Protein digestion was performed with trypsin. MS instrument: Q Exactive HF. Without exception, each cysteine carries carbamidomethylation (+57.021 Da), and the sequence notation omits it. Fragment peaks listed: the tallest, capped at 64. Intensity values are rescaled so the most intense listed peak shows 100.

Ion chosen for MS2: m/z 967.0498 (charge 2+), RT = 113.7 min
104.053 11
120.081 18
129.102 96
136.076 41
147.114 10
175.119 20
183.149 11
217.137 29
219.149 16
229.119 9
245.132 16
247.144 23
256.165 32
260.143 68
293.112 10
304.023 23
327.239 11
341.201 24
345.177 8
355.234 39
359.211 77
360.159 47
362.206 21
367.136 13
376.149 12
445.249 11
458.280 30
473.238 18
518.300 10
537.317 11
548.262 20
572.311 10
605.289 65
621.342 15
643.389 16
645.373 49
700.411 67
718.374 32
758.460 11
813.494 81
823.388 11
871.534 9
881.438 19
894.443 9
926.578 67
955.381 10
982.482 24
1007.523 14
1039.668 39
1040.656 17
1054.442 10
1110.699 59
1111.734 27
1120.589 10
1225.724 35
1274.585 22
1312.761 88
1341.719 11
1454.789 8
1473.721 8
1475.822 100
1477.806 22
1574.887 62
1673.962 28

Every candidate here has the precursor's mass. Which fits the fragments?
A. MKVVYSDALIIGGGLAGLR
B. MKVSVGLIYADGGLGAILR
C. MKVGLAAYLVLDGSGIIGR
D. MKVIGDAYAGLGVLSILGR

It's A: MKVVYSDALIIGGGLAGLR. The counts of b and y ions that match are 18 for A, 5 for B, 6 for C and 7 for D.

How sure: 0.99
What each peak is: 175.119 -> y1, 643.389 -> y7, 700.411 -> y8, 813.494 -> y9, 926.578 -> y10, 1039.668 -> y11, 1110.699 -> y12, 1225.724 -> y13, 1312.761 -> y14, 1475.822 -> y15, 1574.887 -> y16, 1673.962 -> y17, 260.143 -> b2, 359.211 -> b3, 458.280 -> b4, 621.342 -> b5, 894.443 -> b8, 1007.523 -> b9, 341.201 -> b3-18, 327.239 -> int KVV, 355.234 -> int LAGL, 362.206 -> int VVY, 104.053 -> Imm-M, 136.076 -> Imm-Y